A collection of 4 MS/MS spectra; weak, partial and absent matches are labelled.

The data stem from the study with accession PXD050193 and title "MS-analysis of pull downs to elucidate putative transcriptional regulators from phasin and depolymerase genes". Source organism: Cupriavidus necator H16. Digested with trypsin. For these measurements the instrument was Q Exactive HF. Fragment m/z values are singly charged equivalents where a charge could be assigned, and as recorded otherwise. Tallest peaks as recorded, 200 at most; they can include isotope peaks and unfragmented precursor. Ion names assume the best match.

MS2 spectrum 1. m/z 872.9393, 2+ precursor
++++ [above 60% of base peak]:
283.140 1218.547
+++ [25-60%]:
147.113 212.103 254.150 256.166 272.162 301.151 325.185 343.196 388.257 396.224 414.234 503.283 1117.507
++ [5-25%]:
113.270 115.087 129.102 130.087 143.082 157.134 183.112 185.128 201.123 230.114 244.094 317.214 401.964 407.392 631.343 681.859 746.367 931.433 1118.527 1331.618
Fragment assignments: 147.113 = y(1), 317.214 = y(3), 388.257 = y(4), 503.283 = y(5), 631.343 = y(6), 746.367 = y(7), 931.433 = y(9), 1117.507 = y(11), 1218.547 = y(12), 1331.618 = y(13), 143.082 = b(2), 256.166 = b(3), 343.196 = b(4), 414.234 = b(5), 129.102 = y(1)-H2O, 130.087 = y(1)-NH3, 325.185 = b(4)-H2O, 396.224 = b(5)-H2O, 115.087 = a(2), 157.134 = AI-CO internal, 183.112 = IS-H2O internal, 185.128 = AI internal, 201.123 = IS internal, 244.094 = EN internal, 254.150 = AIS-H2O internal, 272.162 = AIS internal
Peptide: AAISALTGENADQN[Deamidated]AGIK, fairly confident
PTMs: deamidation on N14
Bonds covered: 13 of 17
Source protein: Chaperonin GroEL (groEL, Q0KDR7)
Position in protein: 424-441
Observed mass: 1743.864 Da
Order taken from the database: G8-E9, N10-A11, G16-I17

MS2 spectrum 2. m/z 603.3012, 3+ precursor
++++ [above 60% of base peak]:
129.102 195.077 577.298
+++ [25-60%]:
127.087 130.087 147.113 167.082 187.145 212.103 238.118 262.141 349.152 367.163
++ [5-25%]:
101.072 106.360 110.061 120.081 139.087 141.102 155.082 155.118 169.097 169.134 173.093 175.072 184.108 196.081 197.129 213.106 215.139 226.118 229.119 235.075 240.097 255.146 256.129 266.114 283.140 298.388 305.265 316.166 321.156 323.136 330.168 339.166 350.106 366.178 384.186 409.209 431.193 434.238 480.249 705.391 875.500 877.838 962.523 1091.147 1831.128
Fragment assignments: 147.113 = y(1), 262.141 = y(2), 409.209 = y(3), 480.249 = y(4), 577.298 = y(5), 705.391 = y(6), 875.500 = y(8), 962.523 = y(9), 155.082 = b(1), 212.103 = b(2), 283.140 = b(3), 384.186 = b(4), 129.102 = y(1)-H2O, 130.087 = y(1)-NH3, 195.077 = b(2)-NH3, 266.114 = b(3)-NH3, 366.178 = b(4)-H2O, 367.163 = b(4)-NH3, 127.087 = a(1), 184.108 = a(2), 255.146 = a(3), 141.102 = PA-CO internal, 169.097 = PA internal, 173.093 = AT internal, 187.145 = TL-CO internal, 197.129 = TL-H2O internal, 215.139 = TL internal, 229.119 = LD internal, 235.075 = SM[Oxidation] internal, 316.166 = PAF internal, 330.168 = TLD internal, 431.193 = PAFD internal, 101.072 = imm Q, 120.081 = imm F, 196.081 = b(2)-NH3+i, 213.106 = b(2)+i
Peptide: [Delta:H(2)C(2)]-QGATLDSM[Oxidation]SGLKPAFDK, fairly confident
PTMs: an acetaldehyde adduct on the N-terminus and oxidation on M8
Bonds covered: 12 of 16
Source protein: Acetyl-CoA acetyltransferase (phaA, P14611)
Position in protein: 222-238
Observed mass: 1806.882 Da
Order taken from the database: L5-M8, G10-L11

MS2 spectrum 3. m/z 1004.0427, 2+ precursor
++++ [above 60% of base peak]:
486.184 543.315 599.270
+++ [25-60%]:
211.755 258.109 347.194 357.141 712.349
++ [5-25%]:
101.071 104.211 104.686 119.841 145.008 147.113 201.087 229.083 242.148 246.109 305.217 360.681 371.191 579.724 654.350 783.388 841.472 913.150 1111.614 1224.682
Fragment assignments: 147.113 = y(1), 347.194 = y(3), 543.315 = y(5), 841.472 = y(8), 1111.614 = y(11), 1224.682 = y(12), 229.083 = b(2), 357.141 = b(3), 486.184 = b(4), 599.270 = b(5), 712.349 = b(6), 783.388 = b(7), 654.350 = y(6)-NH3, 201.087 = a(2), 242.148 = IQ internal, 258.109 = QE internal, 371.191 = QEL internal, 101.071 = imm Q
Peptide: [Acetyl]-DAQELLAIQAAAVQPVAEK, fairly confident
PTMs: acetylation on the N-terminus
Bonds covered: 11 of 18
Source protein: Phasin (phaP1, Q0KBV4)
Position in protein: 60-78
Observed mass: 2006.071 Da
Order taken from the database: D1-A2, Q9-A11, A12-Q14, P15-V16, A17-E18

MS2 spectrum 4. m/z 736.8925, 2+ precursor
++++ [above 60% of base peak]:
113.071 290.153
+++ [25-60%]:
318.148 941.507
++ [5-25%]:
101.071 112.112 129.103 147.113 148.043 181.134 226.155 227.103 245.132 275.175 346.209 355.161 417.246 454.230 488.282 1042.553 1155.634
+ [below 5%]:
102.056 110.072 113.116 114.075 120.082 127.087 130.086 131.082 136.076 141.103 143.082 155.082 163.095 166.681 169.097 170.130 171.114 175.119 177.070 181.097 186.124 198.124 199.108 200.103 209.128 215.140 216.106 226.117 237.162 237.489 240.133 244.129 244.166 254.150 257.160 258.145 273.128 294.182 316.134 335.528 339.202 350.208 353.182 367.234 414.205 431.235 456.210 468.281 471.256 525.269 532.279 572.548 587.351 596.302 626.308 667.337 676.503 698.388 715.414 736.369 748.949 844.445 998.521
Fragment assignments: 147.113 = y(1), 275.175 = y(2), 346.209 = y(3), 417.246 = y(4), 488.282 = y(5), 587.351 = y(6), 294.182 = y(6)²⁺, 715.414 = y(7), 844.445 = y(8), 941.507 = y(9), 471.256 = y(9)²⁺, 1042.553 = y(10), 1155.634 = y(11), 318.148 = b(2), 431.235 = b(3), 532.279 = b(4), 129.103 = y(1)-H2O, 130.086 = y(1)-NH3, 257.160 = y(2)-H2O, 258.145 = y(2)-NH3, 698.388 = y(7)-NH3, 254.150 = b(2)-CH4SO, 367.234 = b(3)-CH4SO, 468.281 = b(4)-CH4SO, 177.070 = a(1), 290.153 = a(2), 143.082 = AA internal, 171.114 = VA internal, 181.097 = TP-H2O internal, 199.108 = TP internal, 200.103 = AQ internal, 215.140 = LT internal, 227.103 = PE internal, 355.161 = PEQ internal, 454.230 = PEQV internal, 456.210 = TPEQ internal, 525.269 = PEQVA internal, 596.302 = PEQVAA internal, 101.071 = imm Q, 102.056 = imm E
Peptide: [Carbamidomethyl]-M[Oxidation]ILTPEQVAAAQK, tentative
Observed mass: 1471.770 Da